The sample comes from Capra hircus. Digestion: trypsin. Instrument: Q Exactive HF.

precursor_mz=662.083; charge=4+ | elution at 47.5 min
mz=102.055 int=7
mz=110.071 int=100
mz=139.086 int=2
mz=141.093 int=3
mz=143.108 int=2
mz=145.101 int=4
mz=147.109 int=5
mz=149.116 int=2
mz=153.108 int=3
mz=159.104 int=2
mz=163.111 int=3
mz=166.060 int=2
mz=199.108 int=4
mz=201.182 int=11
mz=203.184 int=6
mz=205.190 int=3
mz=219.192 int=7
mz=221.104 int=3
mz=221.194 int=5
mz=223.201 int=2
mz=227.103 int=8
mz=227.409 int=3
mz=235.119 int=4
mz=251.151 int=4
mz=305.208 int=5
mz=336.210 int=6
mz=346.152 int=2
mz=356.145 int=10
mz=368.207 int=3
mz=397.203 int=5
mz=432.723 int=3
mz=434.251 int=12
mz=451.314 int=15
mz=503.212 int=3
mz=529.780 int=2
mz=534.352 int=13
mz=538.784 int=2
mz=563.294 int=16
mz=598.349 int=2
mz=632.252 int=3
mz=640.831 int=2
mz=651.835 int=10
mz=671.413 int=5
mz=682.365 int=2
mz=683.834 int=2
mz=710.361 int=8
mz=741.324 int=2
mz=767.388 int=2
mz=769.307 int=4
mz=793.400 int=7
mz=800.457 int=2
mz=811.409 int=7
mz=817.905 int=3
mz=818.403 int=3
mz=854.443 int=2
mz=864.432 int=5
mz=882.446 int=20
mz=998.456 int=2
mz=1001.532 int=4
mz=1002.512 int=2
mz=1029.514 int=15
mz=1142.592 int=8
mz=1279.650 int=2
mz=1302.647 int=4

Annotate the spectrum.
102.055 (imm E); 110.071 (imm H); 199.108 (int PE-CO); 227.103 (int PE); 235.119 (int HP); 251.151 (int LH); 305.208 (tag ion); 336.210 (y3-CH4SO++); 356.145 (int PEE); 368.207 (y3++); 432.723 (y4++); 434.251 (b1); 451.314 (y1); 503.212 (int PEEF); 534.352 (y2-CH4SO); 563.294 (b2); 598.349 (y2); 632.252 (int PEEFE); 651.835 (y8-CH4SO++); 671.413 (y3-CH4SO); 682.365 (a3); 683.834 (y8++); 710.361 (b3); 769.307 (int PEEFEH); 793.400 (b4-H2O); 800.457 (y4-CH4SO); 811.409 (b4); 817.905 (b11++); 818.403 (b11++ iso1); 864.432 (b5-H2O); 882.446 (b5); 1029.514 (b6); 1142.592 (b7); 1279.650 (b8); 1302.647 (y8-CH4SO)

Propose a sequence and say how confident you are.
(+304.21)-EEFTAFLHPEEFEHM(+15.99)K(+304.21)
Reliability: almost certain

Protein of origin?
EF-hand domain-containing protein (A0A8C2NR40), residues 316 to 331 (not unique: other genes encoding it, 4).

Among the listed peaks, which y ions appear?
y1, y2, y3, y4 and y8.

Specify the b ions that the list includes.
b1, b2, b3, b4, b5, b6, b7, b8 and b11.